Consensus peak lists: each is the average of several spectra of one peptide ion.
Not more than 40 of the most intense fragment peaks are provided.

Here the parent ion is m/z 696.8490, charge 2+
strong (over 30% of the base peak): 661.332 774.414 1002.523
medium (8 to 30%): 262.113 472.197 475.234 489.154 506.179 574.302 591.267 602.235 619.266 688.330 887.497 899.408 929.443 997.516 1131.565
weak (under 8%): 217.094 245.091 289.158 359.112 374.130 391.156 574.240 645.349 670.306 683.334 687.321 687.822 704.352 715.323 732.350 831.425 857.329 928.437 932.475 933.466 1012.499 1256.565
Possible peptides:
1. FNEDILSVWNR	0.98
Mods: none; Chemical formula: C63H93N17O19; Matched intensity: 82%
Identified fragments: 245.091 (b2-NH3), 262.113 (b2), 289.158 (y2), 359.112 (int NED), 374.130 (b3-NH3), 391.156 (b3), 472.197 (int NEDI), 475.234 (y3), 489.154 (b4-NH3), 506.179 (b4), 574.302 (y4), 591.267 (a5), 602.235 (b5-NH3), 619.266 (b5), 661.332 (y5), 688.330 (parent-NH3++), 704.352 (a6), 715.323 (b6-NH3), 732.350 (b6), 774.414 (y6), 887.497 (y7), 1002.523 (y8), 1131.565 (y9)

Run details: Sampled organism(s): Zea mays. Acquired with CID fragmentation.